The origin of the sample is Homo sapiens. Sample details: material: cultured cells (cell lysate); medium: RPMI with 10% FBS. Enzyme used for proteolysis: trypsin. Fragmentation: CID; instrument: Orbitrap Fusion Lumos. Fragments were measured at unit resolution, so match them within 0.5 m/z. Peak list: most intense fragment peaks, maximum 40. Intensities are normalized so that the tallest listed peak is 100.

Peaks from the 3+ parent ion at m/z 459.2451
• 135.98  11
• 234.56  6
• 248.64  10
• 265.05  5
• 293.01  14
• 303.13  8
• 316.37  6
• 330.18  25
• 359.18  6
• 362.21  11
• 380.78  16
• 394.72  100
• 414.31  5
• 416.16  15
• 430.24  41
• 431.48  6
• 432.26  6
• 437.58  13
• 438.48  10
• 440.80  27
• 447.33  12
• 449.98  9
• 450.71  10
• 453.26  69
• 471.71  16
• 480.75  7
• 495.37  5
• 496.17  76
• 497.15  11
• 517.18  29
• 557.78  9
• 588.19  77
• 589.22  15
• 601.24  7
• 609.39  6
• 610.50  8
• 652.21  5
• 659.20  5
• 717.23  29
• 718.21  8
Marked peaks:
303.13 y2 +QR
416.16 y3 +I
517.18 y4 +T
588.19 y5 +A
717.23 y6 +E
440.80 y7^2 +Y
496.17 b2 +[TMT6plex]-EH
248.64 b2^2
659.20 b3 +Y
330.18 b3^2
394.72 b4^2 +E
430.24 b5^2 +A
480.75 b6^2 +T
601.24 b8^2 +IQ
471.71 b6-H2O^2
453.26 precursor-H2O^3
135.98 imm. Y
497.15 b2 13C
589.22 y5 13C
718.21 y6 13C
Proposed peptides:
- [TMT6plex]-EHYEATIQR: confident, 99%
Modifications: a TMT 6/10/11-plex tag on the N-terminus; Precursor mass error: +2.9 ppm; Matched intensity: 77%; Protein's organism: Homo sapiens; Precursor neutral mass: 1374.713 Da